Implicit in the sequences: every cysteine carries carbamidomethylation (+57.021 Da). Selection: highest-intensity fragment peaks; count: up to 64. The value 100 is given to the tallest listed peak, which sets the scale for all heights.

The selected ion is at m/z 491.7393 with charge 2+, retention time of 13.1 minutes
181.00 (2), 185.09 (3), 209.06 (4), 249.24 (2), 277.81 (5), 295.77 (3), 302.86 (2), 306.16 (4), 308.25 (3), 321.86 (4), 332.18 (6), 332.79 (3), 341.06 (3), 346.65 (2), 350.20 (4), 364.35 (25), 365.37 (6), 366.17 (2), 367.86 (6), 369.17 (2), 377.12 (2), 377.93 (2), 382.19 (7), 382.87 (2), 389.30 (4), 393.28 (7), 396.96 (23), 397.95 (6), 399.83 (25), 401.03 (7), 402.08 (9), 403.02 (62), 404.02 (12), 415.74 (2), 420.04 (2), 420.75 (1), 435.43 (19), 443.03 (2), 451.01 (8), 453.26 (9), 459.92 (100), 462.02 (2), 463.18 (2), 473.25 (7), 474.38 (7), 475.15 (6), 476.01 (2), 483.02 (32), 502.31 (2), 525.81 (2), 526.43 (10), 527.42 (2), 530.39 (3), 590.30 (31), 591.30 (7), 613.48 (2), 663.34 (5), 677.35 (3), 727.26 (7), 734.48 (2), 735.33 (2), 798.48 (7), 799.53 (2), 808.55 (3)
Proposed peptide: IAAHHM[Oxidation]MR [strong, 95%] or IAAHHMM[Oxidation]R [very weak, 5%]
Positional isomers that this scan does not fully resolve.
Modifications: oxidation on M6
Theoretical neutral mass: 981.4637 Da
Error: +0.4 ppm
Matched intensity: 33%
Bonds covered: 7 of 7
Neutral mass: 981.464 Da
Order not shown by the fragments: none
What each peak is, assuming the first: 185.09 b2; 306.16 y2; 364.35 y5 2+; 393.28 b4; 399.83 y6 2+; 435.43 y7 2+; 453.26 y3; 483.02 precursor-H2O 2+; 530.39 b5; 590.30 y4; 591.30 y4 isotope; 677.35 b6; 798.48 y6; 799.53 y6 isotope; 808.55 b7

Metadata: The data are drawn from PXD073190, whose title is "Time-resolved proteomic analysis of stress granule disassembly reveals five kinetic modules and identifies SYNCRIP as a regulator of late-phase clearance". Sampled organism(s): Homo sapiens. Sample conditions: strain: HEK293T; material: stress granule cores (cells); genotype: Halo-FLAG-G3BP1 expression; treatment: sodium arsenite stress then recovery, VL1 UV crosslinking; dose: 300 µM arsenite, 30 min; extract: anti-FLAG immunoprecipitation of G3BP1-proximal proteins. The proteins underwent trypsin digestion. The spectra come from LTQ Orbitrap, and fragmentation was by CID. Expect fragment mass errors of up to 0.5 m/z.